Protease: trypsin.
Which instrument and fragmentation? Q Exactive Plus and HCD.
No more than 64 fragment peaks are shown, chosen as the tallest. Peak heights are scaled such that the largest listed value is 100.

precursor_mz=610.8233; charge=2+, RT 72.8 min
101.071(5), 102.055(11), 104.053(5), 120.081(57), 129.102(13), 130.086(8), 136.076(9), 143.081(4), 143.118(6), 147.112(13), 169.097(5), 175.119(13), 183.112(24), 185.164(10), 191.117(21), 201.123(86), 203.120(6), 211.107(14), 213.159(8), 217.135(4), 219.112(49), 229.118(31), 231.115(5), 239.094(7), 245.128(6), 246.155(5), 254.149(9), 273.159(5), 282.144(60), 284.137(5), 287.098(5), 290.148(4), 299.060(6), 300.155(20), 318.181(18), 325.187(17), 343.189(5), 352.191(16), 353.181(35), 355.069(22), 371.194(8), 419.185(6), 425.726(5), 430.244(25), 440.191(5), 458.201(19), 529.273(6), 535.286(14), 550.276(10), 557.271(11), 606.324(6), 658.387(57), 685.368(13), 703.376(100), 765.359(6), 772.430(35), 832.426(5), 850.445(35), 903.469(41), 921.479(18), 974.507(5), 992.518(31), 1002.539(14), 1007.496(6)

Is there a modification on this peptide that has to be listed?
No modifications to list.

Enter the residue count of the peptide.
It contains 11 residues.

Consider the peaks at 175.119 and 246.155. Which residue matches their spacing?
The residue mass of alanine (A) is 71.037, which matches the gap of 71.036.

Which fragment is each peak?
y1 +R at 175.119, y2 +A at 246.155, y6 at 658.387, y7 +N at 772.430, y8 +M at 903.469, y9 +V at 1002.539, b2 +FA at 219.112, b3 +V at 318.181, a2 at 191.117, int. PTT-18 at 282.144, int. PTT at 300.155, imm. M at 104.053, imm. F at 120.081

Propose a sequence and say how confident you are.
FAVMNPTTIAR, strong

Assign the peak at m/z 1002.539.
m/z 1002.539 is identified as y9, representing the last 9 residues (VMNPTTIAR), charge 1+.